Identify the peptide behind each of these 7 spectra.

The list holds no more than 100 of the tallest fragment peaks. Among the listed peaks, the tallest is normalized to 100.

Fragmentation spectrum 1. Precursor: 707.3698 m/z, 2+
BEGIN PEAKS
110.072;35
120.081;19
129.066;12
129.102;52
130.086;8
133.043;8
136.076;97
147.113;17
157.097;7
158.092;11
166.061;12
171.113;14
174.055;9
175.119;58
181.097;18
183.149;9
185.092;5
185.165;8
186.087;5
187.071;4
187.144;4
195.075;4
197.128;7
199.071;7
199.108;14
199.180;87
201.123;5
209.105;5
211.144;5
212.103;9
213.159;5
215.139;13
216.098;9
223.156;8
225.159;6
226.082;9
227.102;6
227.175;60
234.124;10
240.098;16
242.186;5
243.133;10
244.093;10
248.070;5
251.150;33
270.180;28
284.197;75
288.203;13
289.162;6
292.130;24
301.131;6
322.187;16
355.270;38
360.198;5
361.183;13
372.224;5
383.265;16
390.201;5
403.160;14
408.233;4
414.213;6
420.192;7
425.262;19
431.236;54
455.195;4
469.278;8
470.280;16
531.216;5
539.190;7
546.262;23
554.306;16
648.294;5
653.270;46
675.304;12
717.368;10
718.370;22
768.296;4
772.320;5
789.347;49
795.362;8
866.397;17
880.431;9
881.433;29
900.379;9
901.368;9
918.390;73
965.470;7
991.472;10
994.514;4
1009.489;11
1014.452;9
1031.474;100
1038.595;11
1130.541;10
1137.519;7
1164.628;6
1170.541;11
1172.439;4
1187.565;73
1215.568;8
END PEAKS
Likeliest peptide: LLGVIENEDAANR (99%)
Theoretical neutral mass: 1412.7260 Da | Error: -0.6 ppm | Cleavages seen: 11 of 12 | Protein match: Intermembrane lipid transfer protein VPS13B isoform X1 (LOC118268317, A0A9R0F2I5) | Position in protein: 3281-3293 | Species: Spodoptera frugiperda
Explained peaks: 175.119: y1, 289.162: y2, 360.198: y3, 431.236: y4, 546.262: y5, 675.304: y6, 789.347: y7, 918.390: y8, 1031.474: y9, 1130.541: y10, 1187.565: y11, 227.175: b2, 284.197: b3, 383.265: b4, 158.092: y1-NH3, 414.213: y4-NH3, 772.320: y7-NH3, 900.379: y8-H2O, 901.368: y8-NH3, 1014.452: y9-NH3, 1170.541: y11-NH3, 199.180: a2, 355.270: a4, 129.102: internal-GV-CO, 157.097: internal-GV, 171.113: internal-LG, 185.165: internal-VI-CO, 186.087: internal-AN, 187.071: internal-DA, 213.159: internal-VI, 215.139: internal-IE-CO, 216.098: internal-EN-CO, 226.082: internal-EN-H2O, 243.133: internal-IE, 244.093: internal-EN, 270.180: internal-LGV

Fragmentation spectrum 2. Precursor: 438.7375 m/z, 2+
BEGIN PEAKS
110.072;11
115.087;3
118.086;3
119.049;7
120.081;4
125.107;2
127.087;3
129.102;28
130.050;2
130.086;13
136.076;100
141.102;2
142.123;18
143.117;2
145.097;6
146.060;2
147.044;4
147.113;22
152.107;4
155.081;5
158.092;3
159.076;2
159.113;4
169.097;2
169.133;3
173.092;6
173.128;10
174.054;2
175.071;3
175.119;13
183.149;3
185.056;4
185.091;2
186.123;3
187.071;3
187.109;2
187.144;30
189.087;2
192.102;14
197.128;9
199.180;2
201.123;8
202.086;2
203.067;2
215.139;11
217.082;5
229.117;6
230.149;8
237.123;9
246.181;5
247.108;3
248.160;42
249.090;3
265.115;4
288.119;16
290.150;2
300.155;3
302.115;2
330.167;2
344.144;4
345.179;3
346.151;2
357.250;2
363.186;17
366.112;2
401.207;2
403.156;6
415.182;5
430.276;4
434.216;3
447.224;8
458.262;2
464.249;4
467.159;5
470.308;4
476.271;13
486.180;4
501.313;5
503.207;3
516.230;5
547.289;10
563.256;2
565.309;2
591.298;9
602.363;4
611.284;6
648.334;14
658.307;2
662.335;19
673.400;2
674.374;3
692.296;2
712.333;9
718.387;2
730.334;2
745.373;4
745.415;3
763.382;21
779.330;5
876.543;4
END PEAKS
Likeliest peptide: ITADIDTK (85%); alternatively ITADLDTK (15%)
Mass alone cannot separate the I and L versions.
Theoretical neutral mass: 875.4600 Da | Error: +0.5 ppm | Cleavages seen: 7 of 7
Explained peaks under the best match: 147.113: y1, 248.160: y2, 363.186: y3, 476.271: y4, 591.298: y5, 662.335: y6, 763.382: y7, 215.139: b2, 401.207: b4, 129.102: y1-H2O, 130.086: y1-NH3, 230.149: y2-H2O, 345.179: y3-H2O, 458.262: y4-H2O, 745.373: y7-H2O, 197.128: b2-H2O, 187.144: a2, 288.119: internal-TAD, 300.155: internal-ADI, 330.167: internal-IDT, 344.144: internal-DID, 415.182: internal-ADID

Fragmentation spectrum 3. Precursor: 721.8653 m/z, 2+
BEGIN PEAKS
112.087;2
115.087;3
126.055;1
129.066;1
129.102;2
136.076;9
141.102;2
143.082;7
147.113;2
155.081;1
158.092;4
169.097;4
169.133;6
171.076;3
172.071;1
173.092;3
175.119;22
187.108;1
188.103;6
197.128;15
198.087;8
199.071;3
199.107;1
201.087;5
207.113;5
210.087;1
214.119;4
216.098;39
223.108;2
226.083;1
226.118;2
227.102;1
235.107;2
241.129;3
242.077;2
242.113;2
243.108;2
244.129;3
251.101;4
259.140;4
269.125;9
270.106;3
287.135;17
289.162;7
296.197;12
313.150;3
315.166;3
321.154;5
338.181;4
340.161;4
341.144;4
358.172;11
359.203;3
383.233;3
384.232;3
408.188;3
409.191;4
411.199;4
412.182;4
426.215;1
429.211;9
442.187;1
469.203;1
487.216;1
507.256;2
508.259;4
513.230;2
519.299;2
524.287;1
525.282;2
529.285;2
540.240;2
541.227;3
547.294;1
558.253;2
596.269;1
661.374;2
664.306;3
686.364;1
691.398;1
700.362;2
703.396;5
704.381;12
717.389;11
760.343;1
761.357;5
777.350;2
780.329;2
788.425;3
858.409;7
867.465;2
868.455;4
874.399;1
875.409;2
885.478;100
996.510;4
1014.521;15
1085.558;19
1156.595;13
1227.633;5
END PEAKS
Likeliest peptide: NTAAAEPAPSGLSTR (99%)
Theoretical neutral mass: 1441.7161 Da | Error: -0.1 ppm | Cleavages seen: 8 of 14
Explained peaks: 175.119: y1, 717.389: y7, 788.425: y8, 885.478: y9, 1014.521: y10, 1085.558: y11, 1156.595: y12, 1227.633: y13, 216.098: b2, 287.135: b3, 358.172: b4, 429.211: b5, 558.253: b6, 158.092: y1-NH3, 700.362: y7-NH3, 867.465: y9-H2O, 868.455: y9-NH3, 996.510: y10-H2O, 198.087: b2-H2O, 199.071: b2-NH3, 269.125: b3-H2O, 270.106: b3-NH3, 340.161: b4-H2O, 341.144: b4-NH3, 411.199: b5-H2O, 412.182: b5-NH3, 540.240: b6-H2O, 541.227: b6-NH3, 188.103: a2, 259.140: a3, 115.087: internal-AA-CO, 141.102: internal-PA-CO, 143.082: internal-AA, 155.081: internal-TA-H2O, 169.097: internal-PA, 173.092: internal-TA, 199.107: internal-EP-CO, 201.087: internal-AE, 214.119: internal-AAA, 226.118: internal-TAA-H2O, 227.102: internal-EP, 242.113: internal-PSG, 244.129: internal-TAA, 313.150: internal-APSG, 315.166: internal-TAAA, 112.087: Imm-R-NH3

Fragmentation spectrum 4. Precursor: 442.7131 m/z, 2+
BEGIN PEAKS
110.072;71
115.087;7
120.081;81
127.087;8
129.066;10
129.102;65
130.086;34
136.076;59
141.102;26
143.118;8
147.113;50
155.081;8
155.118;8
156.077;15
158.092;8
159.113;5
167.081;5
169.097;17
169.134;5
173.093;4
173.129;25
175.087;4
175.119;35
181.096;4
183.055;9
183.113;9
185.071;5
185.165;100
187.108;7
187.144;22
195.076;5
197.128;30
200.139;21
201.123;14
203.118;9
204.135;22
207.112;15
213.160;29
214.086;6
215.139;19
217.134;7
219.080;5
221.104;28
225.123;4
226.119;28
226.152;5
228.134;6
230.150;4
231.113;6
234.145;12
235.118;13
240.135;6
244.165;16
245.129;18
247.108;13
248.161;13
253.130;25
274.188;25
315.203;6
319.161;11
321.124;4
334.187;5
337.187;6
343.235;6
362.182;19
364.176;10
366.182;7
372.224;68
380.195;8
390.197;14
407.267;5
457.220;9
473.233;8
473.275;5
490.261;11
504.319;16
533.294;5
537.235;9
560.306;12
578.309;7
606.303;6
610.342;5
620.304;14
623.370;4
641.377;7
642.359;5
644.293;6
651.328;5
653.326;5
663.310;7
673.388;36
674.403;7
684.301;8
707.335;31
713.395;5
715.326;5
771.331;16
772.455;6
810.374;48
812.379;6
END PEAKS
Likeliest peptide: ISFM[+15.9949]ADGK (99%)
Theoretical neutral mass: 883.4110 Da | Error: +0.8 ppm | Cleavages seen: 7 of 7 | Protein match: ADP-ribosylation factor GTPase-activating protein 1 isoform X1 (LOC118268666, A0A9R0D3V8) | Position in protein: 115-122 | Species: Spodoptera frugiperda
Explained peaks: 147.113: y1, 204.135: y2, 319.161: y3, 390.197: y4, 537.235: y5, 684.301: y6, 771.331: y7, 201.123: b2, 129.102: y1-H2O, 130.086: y1-NH3, 187.108: y2-NH3, 473.233: y5-CH4SO, 620.304: y6-CH4SO, 707.335: y7-CH4SO, 183.113: b2-H2O, 173.129: a2, 120.081: Imm-F

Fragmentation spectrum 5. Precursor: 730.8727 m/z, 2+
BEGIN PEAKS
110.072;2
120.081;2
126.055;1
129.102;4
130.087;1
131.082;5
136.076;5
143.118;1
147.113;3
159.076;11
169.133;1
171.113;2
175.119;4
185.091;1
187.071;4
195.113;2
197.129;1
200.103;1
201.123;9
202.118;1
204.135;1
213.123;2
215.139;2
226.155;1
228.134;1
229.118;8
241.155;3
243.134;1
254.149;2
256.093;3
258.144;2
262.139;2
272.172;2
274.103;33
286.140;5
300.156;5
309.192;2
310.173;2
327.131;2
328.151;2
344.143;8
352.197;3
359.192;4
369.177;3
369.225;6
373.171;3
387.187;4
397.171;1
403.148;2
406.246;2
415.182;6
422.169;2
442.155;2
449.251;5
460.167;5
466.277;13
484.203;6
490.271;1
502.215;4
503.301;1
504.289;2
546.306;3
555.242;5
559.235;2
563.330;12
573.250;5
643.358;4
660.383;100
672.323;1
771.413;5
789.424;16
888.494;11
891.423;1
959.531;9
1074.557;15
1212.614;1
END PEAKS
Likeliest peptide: SADIDAVEPPPPPR (99%)
Theoretical neutral mass: 1459.7307 Da | Error: +0.1 ppm | Cleavages seen: 12 of 13
Explained peaks: 175.119: y1, 272.172: y2, 369.225: y3, 466.277: y4, 563.330: y5, 660.383: y6, 789.424: y7, 888.494: y8, 959.531: y9, 1074.557: y10, 159.076: b2, 274.103: b3, 387.187: b4, 502.215: b5, 573.250: b6, 672.323: b7, 352.197: y3-NH3, 449.251: y4-NH3, 546.306: y5-NH3, 643.358: y6-NH3, 771.413: y7-H2O, 256.093: b3-H2O, 369.177: b4-H2O, 484.203: b5-H2O, 555.242: b6-H2O, 131.082: a2, 359.192: a4, 143.118: internal-AV-CO, 171.113: internal-AV, 187.071: internal-AD, 195.113: internal-PP, 201.123: internal-DI-CO, 229.118: internal-DI, 286.140: internal-DAV, 300.156: internal-ADI, 344.143: internal-DID, 415.182: internal-ADID

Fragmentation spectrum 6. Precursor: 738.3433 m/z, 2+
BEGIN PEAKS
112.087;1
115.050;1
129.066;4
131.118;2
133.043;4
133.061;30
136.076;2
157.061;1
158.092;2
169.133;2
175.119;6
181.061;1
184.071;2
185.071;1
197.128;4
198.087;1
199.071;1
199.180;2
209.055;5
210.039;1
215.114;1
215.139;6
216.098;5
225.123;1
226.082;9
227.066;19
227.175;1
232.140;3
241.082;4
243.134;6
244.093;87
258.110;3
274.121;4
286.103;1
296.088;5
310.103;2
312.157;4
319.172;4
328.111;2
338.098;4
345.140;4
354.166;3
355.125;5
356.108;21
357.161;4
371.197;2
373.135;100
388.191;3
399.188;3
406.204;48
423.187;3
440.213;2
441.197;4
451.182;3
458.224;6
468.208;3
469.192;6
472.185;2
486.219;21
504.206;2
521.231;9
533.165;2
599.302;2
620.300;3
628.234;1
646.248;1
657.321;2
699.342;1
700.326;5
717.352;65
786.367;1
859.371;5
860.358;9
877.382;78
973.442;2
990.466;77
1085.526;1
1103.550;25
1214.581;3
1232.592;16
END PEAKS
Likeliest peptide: DQEIIC[+57.0215]PVDSSGR (99%)
Theoretical neutral mass: 1474.6722 Da | Error: -0.1 ppm | Cleavages seen: 11 of 12 | Protein match: Isoleucine--tRNA ligase, cytoplasmic (LOC118274277, A0A2H1W1Y2) | Position in protein: 345-357 | Species: Spodoptera frugiperda
Explained peaks: 175.119: y1, 232.140: y2, 319.172: y3, 406.204: y4, 521.231: y5, 620.300: y6, 717.352: y7, 877.382: y8, 990.466: y9, 1103.550: y10, 1232.592: y11, 244.093: b2, 373.135: b3, 486.219: b4, 599.302: b5, 158.092: y1-NH3, 215.114: y2-NH3, 388.191: y4-H2O, 504.206: y5-NH3, 699.342: y7-H2O, 700.326: y7-NH3, 859.371: y8-H2O, 860.358: y8-NH3, 973.442: y9-NH3, 1214.581: y11-H2O, 226.082: b2-H2O, 227.066: b2-NH3, 355.125: b3-H2O, 356.108: b3-NH3, 468.208: b4-H2O, 469.192: b4-NH3, 216.098: a2, 345.140: a3, 458.224: a4, 169.133: internal-PV-CO, 197.128: internal-PV, 199.180: internal-II-CO, 215.139: internal-EI-CO, 225.123: internal-EI-H2O, 227.175: internal-II, 243.134: internal-EI, 258.110: internal-QE, 274.121: internal-IC[+57.0215], 312.157: internal-PVD, 357.161: internal-C[+57.0215]PV, 399.188: internal-PVDS, 472.185: internal-C[+57.0215]PVD, 112.087: Imm-R-NH3, 133.043: Imm-C(cam)

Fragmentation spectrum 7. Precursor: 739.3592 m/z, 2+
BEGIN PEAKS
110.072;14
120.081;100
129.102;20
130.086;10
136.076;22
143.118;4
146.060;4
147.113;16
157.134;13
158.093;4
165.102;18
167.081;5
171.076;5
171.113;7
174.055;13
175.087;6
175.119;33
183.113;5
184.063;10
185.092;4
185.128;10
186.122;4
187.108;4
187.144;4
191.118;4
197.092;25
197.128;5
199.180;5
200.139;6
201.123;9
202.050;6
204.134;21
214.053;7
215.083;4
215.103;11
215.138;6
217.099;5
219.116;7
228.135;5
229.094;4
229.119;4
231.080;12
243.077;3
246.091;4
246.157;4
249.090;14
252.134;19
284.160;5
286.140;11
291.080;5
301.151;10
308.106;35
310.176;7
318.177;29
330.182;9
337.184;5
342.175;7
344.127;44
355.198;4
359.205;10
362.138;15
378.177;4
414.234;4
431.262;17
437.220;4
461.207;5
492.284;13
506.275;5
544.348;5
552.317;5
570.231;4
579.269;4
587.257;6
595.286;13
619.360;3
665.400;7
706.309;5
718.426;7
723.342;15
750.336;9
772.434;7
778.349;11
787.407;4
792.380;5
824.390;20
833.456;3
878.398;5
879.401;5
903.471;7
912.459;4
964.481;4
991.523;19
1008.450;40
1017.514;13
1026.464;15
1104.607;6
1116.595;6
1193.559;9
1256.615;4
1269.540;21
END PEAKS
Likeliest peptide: [+42.0106]-ATM[+15.9949]VNMNNLLNGK (99%)
Theoretical neutral mass: 1476.7065 Da | Error: -1.8 ppm | Cleavages seen: 10 of 12
Explained peaks: 147.113: y1, 204.134: y2, 318.177: y3, 431.262: y4, 544.348: y5, 772.434: y7, 903.471: y8, 1017.514: y9, 1116.595: y10, 215.103: b2, 362.138: b3, 461.207: b4, 129.102: y1-H2O, 130.086: y1-NH3, 186.122: y2-H2O, 301.151: y3-NH3, 414.234: y4-NH3, 197.092: b2-H2O, 344.127: b3-H2O, 187.108: a2, 342.175: internal-NNL

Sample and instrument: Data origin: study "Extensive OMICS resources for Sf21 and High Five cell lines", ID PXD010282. The study covers Spodoptera frugiperda and Trichoplusia ni. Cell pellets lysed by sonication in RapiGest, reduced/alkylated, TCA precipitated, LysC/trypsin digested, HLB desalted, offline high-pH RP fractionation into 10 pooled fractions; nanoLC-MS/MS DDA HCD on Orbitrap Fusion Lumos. Digestion enzyme: trypsin. The software merged each recognised isotope cluster into one peak at charge 1.